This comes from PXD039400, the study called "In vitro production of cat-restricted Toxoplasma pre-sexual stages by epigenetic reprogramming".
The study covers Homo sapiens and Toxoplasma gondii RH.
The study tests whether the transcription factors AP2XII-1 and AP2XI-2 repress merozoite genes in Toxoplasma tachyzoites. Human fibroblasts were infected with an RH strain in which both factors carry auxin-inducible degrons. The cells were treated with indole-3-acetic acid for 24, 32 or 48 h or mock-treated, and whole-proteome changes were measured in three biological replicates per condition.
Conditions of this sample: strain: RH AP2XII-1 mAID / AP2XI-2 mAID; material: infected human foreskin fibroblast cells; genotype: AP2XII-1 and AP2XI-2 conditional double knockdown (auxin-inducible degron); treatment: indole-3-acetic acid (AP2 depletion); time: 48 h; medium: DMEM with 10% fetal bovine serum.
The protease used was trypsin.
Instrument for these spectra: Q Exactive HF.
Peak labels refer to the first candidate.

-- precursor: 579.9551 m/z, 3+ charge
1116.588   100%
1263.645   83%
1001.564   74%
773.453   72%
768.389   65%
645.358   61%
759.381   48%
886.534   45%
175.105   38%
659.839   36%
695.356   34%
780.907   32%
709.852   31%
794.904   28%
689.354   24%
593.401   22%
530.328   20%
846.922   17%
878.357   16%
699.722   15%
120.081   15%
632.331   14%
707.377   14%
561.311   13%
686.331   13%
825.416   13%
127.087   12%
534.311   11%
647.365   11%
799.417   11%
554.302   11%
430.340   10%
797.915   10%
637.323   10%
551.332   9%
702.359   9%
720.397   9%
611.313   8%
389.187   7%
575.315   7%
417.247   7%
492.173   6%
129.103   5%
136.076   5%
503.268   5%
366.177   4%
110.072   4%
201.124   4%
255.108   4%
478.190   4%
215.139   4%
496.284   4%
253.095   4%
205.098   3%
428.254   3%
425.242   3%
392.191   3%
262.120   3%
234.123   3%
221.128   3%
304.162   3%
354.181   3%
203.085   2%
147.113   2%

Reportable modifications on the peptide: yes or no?
No, nothing to report.

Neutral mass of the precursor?
First m/z − 1.00728, then × 3: 1736.843 Da.

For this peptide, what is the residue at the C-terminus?
That is arginine (R).

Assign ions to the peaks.
y2 = 304.162; y3 = 417.247; y4 = 530.328; y5 = 645.358; y6 = 773.453; y7 = 886.534; y8 = 1001.564; y9 = 1116.588; y10 = 1263.645; y10++ = 632.331; y11++ = 689.354; y13++ = 768.389; b2 = 203.085; y13-H2O++ = 759.381; internal NF-CO = 234.123; internal NF = 262.120; internal TNFD = 478.190; internal NFDD = 492.173; imm. F = 120.081

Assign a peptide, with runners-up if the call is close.
1. AMGTNFDDIKDILER (almost certain)

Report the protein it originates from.
DEAD/DEAH box helicase domain-containing protein (TGVEG_294350, B9PYA4, Toxoplasma gondii), residues 1864 to 1878 (other genes whose proteins hold it: 1).

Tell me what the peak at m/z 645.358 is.
The identity of the m/z 645.358 peak is y5: the last 5 residues (DILER), charge 1+.

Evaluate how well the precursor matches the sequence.
Since the calculated m/z is 579.9541, the error works out to +1.8 ppm.

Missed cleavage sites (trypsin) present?
1, after K10.